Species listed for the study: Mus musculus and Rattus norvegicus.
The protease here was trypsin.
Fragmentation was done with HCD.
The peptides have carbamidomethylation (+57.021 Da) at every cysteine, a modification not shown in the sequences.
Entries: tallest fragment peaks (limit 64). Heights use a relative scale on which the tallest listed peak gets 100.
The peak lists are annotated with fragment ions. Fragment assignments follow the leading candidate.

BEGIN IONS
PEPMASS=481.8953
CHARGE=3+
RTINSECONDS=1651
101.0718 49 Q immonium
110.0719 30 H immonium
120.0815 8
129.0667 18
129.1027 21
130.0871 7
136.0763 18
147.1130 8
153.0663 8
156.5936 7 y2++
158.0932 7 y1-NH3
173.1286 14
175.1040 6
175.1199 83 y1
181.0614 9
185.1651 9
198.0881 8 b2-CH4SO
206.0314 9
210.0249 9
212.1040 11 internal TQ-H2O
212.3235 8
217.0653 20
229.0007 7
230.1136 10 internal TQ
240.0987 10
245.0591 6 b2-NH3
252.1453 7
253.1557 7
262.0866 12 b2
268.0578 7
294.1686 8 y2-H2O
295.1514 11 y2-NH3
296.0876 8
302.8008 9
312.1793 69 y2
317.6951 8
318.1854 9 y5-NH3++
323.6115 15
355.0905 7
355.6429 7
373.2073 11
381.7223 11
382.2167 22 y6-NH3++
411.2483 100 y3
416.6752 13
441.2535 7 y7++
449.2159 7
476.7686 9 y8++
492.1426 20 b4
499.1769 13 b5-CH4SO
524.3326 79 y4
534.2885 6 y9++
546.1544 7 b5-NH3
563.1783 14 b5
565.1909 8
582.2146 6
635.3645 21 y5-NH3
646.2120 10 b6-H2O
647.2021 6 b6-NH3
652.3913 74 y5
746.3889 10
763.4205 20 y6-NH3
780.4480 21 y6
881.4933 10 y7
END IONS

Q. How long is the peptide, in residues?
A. A total of 12 residues.

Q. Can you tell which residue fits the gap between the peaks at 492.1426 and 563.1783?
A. The gap is 71.0357, which matches alanine (A), residue mass 71.0371.

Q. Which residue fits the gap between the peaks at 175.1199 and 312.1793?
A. The interval measures 137.0594 and matches histidine (H), residue mass 137.0589.

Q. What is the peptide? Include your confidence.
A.
#1 M(ox)NDDATQQLVHR (prob. 99%)

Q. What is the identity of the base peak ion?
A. m/z 411.2483 is assigned as y3, that is, the last 3 residues (VHR), charge 1+.

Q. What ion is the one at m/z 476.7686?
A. Assignment for m/z 476.7686: y8++, i.e. the last 8 residues (ATQQLVHR), charge 2+.